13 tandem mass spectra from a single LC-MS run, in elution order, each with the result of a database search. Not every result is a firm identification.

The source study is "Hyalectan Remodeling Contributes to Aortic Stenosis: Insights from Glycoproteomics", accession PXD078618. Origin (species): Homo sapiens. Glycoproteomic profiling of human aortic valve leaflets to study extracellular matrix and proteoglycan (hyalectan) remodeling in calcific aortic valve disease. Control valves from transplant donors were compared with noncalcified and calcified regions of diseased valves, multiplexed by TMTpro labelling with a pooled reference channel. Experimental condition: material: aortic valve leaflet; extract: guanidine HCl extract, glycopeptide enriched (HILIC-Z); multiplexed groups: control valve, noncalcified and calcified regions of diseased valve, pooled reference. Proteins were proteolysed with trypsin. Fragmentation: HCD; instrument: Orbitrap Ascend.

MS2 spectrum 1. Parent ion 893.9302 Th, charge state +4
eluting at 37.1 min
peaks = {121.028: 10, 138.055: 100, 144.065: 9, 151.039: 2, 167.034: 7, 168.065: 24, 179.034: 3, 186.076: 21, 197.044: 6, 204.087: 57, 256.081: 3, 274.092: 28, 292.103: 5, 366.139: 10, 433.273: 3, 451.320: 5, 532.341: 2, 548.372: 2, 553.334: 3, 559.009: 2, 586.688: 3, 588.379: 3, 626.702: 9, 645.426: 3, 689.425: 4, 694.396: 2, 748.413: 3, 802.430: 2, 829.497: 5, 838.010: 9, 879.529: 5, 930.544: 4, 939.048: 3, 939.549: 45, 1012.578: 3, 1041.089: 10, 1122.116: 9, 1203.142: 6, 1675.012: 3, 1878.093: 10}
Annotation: oxonium HexNAc fragment = 138.055; oxonium HexNAc = 204.087; Y1++ = 939.549; oxonium NeuAc-H2O = 274.092; oxonium HexNAc-2H2O = 168.065; oxonium HexNAc-H2O = 186.076; oxonium HexHexNAc = 366.139; Y1 = 1878.093; Y2++ = 1041.089; Y1+++ = 626.702; Y0++ = 838.010; oxonium HexNAc fragment = 144.065; Y3++ = 1122.116; Y4++ = 1203.142; oxonium NeuAc = 292.103; y(1) = 451.320; y(3) = 689.425; y(2) = 588.379; Y3+++ = 748.413; b(3) = 645.426; Y0 = 1675.012; y(6)-H2O = 1012.578; b(1) = 433.273; b(2) = 532.341; Y4+++ = 802.430; Y2+++ = 694.396; Y0+++ = 559.009
Sequence: [TMTpro]-QVIQN[Glycan:HexNAc4Hex4Fuc1NeuAc1]VTHK[TMTpro] (prob. 0.90)
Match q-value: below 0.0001

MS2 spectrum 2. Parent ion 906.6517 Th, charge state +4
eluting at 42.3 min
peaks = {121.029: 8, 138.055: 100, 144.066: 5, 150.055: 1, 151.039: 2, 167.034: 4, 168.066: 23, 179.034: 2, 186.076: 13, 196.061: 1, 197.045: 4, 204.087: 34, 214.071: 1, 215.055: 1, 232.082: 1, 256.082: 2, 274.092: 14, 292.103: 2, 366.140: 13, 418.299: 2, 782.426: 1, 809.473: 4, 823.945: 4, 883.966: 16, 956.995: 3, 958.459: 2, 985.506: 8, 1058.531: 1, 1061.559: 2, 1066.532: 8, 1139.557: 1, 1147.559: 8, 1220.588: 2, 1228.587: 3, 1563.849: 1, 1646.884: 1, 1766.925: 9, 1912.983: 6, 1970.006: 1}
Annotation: nothing assigned
Sequence: unknown

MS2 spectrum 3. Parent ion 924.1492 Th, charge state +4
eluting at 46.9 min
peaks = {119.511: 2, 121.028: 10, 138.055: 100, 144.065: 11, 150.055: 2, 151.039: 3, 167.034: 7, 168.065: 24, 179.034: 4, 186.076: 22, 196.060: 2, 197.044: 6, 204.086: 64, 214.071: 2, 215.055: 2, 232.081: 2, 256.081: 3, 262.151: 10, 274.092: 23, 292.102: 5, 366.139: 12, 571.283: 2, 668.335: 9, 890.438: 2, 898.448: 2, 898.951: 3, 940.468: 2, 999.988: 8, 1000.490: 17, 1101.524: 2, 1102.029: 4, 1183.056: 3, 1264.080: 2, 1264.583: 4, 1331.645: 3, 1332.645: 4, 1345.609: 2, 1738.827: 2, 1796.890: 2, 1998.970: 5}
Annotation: oxonium HexNAc fragment = 138.055; oxonium HexNAc = 204.086; oxonium HexNAc-2H2O = 168.065; oxonium NeuAc-H2O = 274.092; oxonium HexNAc-H2O = 186.076; Y1++ M+1 = 1000.490; oxonium HexHexNAc = 366.139; oxonium HexNAc fragment = 144.065; y(2) = 262.151; y(6) = 668.335; Y1++ = 999.988; Y1 = 1998.970; oxonium NeuAc = 292.102; Y0++ M+1 = 898.951; y(10) = 1101.524; y(5) = 571.283; Y0++ = 898.448
Sequence: [TMTpro]-FENQTGFPPPDSR plus an N-glycan near 1898 Da; its composition is open (prob. 0.90)

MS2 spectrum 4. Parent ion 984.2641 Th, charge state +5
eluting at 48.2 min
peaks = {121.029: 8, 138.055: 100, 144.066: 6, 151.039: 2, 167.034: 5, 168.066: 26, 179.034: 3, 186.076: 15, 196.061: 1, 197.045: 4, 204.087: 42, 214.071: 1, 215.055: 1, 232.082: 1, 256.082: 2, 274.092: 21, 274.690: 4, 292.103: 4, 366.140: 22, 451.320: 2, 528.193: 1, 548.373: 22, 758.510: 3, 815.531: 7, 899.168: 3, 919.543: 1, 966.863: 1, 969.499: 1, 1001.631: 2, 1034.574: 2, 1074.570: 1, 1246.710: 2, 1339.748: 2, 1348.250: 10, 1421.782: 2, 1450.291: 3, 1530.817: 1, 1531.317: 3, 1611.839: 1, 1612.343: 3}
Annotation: nothing assigned
Sequence: no reliable match

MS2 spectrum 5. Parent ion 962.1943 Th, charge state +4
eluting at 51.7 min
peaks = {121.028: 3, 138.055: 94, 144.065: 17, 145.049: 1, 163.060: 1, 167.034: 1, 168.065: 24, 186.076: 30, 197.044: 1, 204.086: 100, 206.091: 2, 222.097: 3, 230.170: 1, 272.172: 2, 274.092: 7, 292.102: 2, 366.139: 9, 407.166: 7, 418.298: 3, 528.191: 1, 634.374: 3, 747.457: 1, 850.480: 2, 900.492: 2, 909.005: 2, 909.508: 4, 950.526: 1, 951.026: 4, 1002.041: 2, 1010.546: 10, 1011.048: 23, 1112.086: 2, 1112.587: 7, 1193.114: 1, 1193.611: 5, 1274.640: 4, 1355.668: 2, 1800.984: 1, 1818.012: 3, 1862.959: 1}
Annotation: oxonium HexNAc = 204.086; oxonium HexNAc fragment = 138.055; oxonium HexNAc-H2O = 186.076; oxonium HexNAc-2H2O = 168.065; Y1++ M+1 = 1011.048; oxonium HexNAc fragment = 144.065; Y1++ = 1010.546; oxonium HexHexNAc = 366.139; b(1) = 418.298; b(3) = 634.374; Y2++ = 1112.086; y(2) = 272.172; Y0++ = 909.005; Y3++ = 1193.114; b(4) = 747.457; oxonium Hex2HexNAc = 528.191
Sequence: [TMTpro]-ITDIENGSLANIPR carrying about 2029 Da of N-glycan of unsettled composition (prob. 0.90)

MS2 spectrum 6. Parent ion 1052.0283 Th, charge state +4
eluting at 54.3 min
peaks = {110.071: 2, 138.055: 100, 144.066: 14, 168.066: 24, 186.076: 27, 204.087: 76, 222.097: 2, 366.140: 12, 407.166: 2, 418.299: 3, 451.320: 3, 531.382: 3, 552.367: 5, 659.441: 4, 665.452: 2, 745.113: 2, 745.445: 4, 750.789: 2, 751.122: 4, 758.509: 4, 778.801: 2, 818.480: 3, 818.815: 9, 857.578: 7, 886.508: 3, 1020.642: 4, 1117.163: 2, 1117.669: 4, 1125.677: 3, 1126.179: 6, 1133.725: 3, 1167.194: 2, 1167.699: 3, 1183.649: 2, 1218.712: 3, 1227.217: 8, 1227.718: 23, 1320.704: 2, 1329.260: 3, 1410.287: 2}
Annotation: oxonium HexNAc fragment = 138.055; oxonium HexNAc = 204.087; oxonium HexNAc-H2O = 186.076; oxonium HexNAc-2H2O = 168.066; Y1++ M+1 = 1227.718; oxonium HexNAc fragment = 144.066; oxonium HexHexNAc = 366.140; Y1+++ M+1 = 818.815; Y1++ = 1227.217; b(5) = 857.578; Y0++ M+1 = 1126.179; y(2) = 552.367; b(4) = 758.509; b(3) = 659.441; Y0+++ M+1 = 751.122; b(6) = 1020.642; y(1) = 451.320; Y0++ = 1125.677; Y1+++ = 818.480; b(7) = 1133.725; b(1) = 418.299; b(2) = 531.382; H immonium = 110.071; Y0+++ = 750.789; y(3) = 665.452
Sequence: [TMTpro]-LLQVVYLHSNNITK[TMTpro] carrying about 1955 Da of N-glycan of unsettled composition (prob. 0.90)

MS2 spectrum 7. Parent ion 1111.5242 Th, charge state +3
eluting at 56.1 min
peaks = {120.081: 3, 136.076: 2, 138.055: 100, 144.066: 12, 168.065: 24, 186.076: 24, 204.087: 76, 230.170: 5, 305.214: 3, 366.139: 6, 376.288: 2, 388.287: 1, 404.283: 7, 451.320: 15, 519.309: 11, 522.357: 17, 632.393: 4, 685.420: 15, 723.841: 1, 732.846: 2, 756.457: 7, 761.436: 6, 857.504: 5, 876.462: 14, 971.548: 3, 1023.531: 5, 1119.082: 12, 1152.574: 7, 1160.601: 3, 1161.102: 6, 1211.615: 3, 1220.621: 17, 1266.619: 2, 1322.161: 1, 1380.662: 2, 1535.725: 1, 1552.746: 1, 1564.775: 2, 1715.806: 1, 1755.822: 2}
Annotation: oxonium HexNAc fragment = 138.055; oxonium HexNAc = 204.087; oxonium HexNAc-2H2O = 168.065; oxonium HexNAc-H2O = 186.076; y(2) = 522.357; Y1++ = 1220.621; y(3) = 685.420; y(1) = 451.320; b(5) = 876.462; Y0++ = 1119.082; oxonium HexNAc fragment = 144.066; b(2) = 519.309; y(4) = 756.457; b(7) = 1152.574; b(1) = 404.283; b(4) = 761.436; oxonium HexHexNAc = 366.139; b(6) = 1023.531; y(5) = 857.504; b(3) = 632.393; cleaved tag = 305.214; y(6) = 971.548; F immonium = 120.081; a(1) = 376.288; b(8) = 1266.619; Y immonium = 136.076; b(9) = 1380.662; b(11)-NH3 = 1535.725; Y2++ = 1322.161; b(11) = 1552.746; b(12) = 1715.806
Sequence: [TMTpro]-VDLEDFEN[Glycan:HexNAc3Hex3]NTAYAK[TMTpro] (prob. 0.90)
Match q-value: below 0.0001

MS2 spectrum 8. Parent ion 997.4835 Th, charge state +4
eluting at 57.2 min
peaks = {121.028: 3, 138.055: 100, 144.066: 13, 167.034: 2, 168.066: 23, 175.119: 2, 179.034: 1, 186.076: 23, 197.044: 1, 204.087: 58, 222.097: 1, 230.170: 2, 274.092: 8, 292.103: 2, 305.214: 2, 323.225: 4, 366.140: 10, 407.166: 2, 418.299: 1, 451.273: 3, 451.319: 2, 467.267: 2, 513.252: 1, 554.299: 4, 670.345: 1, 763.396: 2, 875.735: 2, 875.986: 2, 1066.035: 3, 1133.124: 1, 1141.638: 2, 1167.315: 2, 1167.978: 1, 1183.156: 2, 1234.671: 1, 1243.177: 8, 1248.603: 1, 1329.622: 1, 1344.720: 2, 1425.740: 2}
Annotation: nothing assigned
Sequence: unidentified

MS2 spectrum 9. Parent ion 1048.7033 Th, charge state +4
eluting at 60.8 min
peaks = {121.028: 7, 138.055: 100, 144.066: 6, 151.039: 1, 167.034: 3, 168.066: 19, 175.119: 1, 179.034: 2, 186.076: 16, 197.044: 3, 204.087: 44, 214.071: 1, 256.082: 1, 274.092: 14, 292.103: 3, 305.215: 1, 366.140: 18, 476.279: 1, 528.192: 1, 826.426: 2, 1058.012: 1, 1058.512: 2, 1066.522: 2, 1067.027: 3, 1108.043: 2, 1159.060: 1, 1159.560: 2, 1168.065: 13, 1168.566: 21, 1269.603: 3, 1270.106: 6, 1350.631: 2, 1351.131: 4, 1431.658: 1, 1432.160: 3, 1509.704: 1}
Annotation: nothing assigned
Sequence: unidentified

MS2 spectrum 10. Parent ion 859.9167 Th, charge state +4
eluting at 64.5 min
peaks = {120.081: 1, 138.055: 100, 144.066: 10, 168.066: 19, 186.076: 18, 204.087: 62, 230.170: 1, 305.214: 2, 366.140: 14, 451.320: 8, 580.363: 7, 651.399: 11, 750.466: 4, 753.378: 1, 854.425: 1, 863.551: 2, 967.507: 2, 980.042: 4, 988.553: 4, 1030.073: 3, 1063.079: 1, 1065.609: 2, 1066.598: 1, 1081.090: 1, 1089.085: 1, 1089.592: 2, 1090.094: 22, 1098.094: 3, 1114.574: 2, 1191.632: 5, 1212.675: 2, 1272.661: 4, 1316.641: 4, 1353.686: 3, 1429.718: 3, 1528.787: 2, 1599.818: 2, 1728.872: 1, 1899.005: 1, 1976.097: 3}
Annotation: oxonium HexNAc fragment = 138.055; oxonium HexNAc = 204.087; Y1++ = 1090.094; oxonium HexNAc-2H2O = 168.066; oxonium HexNAc-H2O = 186.076; oxonium HexHexNAc = 366.140; y(3) = 651.399; oxonium HexNAc fragment = 144.066; y(1) = 451.320; y(2) = 580.363; Y2++ = 1191.632; Y3++ = 1272.661; Y0++ = 988.553; y(4) = 750.466; Y4++ = 1353.686; Y0 = 1976.097; y(7) = 1065.609; y(5) = 863.551; y(8) = 1212.675; cleaved tag = 305.214; F immonium = 120.081
Sequence: [TMTpro]-N[Glycan:HexNAc4Hex4]MTLFSDLVAEK[TMTpro] (prob. 0.90)
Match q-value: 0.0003

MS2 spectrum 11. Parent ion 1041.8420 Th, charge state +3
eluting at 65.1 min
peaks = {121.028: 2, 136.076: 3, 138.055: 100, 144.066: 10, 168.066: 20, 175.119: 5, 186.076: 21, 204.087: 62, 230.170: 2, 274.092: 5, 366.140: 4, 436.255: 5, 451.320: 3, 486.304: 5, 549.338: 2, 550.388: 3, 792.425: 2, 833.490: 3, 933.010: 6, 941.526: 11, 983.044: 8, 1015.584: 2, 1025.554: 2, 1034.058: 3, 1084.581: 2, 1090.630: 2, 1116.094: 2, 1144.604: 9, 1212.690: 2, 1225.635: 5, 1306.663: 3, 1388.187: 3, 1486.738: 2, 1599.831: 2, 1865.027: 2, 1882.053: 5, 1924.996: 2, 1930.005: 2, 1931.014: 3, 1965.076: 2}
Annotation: oxonium HexNAc fragment = 138.055; oxonium HexNAc = 204.087; oxonium HexNAc-H2O = 186.076; oxonium HexNAc-2H2O = 168.066; Y0++ = 941.526; oxonium HexNAc fragment = 144.066; Y2++ = 1144.604; Y3++ = 1225.635; y(4) = 486.304; Y0 = 1882.053; b(1) = 436.255; y(1) = 175.119; oxonium HexHexNAc = 366.140; y(7) = 833.490; Y4++ = 1306.663; b(2) = 549.338; Y1+Fuc++ = 1116.094; b(4) = 792.425; y(10) = 1090.630
Sequence: [TMTpro]-MIEN[Glycan:HexNAc3Hex3Fuc1]GSLSFLPTLR (prob. 0.90)
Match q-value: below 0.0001

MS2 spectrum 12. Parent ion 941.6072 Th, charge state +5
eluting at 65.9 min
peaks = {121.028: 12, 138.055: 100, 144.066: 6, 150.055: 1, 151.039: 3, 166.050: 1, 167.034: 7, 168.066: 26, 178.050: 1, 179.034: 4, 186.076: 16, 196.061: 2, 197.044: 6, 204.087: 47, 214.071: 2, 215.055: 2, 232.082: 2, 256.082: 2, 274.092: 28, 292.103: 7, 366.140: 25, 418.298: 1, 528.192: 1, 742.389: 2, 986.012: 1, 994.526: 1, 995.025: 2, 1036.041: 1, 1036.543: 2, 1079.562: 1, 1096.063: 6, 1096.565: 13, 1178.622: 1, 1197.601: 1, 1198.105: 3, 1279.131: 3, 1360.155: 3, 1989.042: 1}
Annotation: nothing assigned
Sequence: unknown

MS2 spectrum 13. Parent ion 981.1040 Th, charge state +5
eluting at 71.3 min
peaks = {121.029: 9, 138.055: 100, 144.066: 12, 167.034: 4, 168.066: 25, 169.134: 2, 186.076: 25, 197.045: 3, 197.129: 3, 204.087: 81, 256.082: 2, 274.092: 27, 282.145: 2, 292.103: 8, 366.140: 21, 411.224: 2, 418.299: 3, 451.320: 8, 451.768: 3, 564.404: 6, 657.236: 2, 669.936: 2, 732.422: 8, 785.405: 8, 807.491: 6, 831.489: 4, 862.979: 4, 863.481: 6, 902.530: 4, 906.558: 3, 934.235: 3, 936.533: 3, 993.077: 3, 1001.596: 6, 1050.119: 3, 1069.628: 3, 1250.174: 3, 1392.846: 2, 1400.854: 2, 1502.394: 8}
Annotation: oxonium HexNAc fragment = 138.055; oxonium HexNAc = 204.087; oxonium NeuAc-H2O = 274.092; oxonium HexNAc-H2O = 186.076; oxonium HexNAc-2H2O = 168.066; oxonium HexHexNAc = 366.140; oxonium HexNAc fragment = 144.066; y(1) = 451.320; Y1++ = 1502.394; oxonium NeuAc = 292.103; y(4) = 807.491; y(2) = 564.404; Y2+++ = 1069.628; Y0+++ = 934.235; y(5) = 906.558; b(1) = 418.299; oxonium HexHexNAcNeuAc = 657.236; b(6)++ = 669.936; Y0++ = 1400.854
Sequence: [TMTpro]-IFLK[TMTpro]EVN[Glycan:HexNAc5Hex4Fuc1NeuAc1]DTLLVNELK[TMTpro] (prob. 0.90)
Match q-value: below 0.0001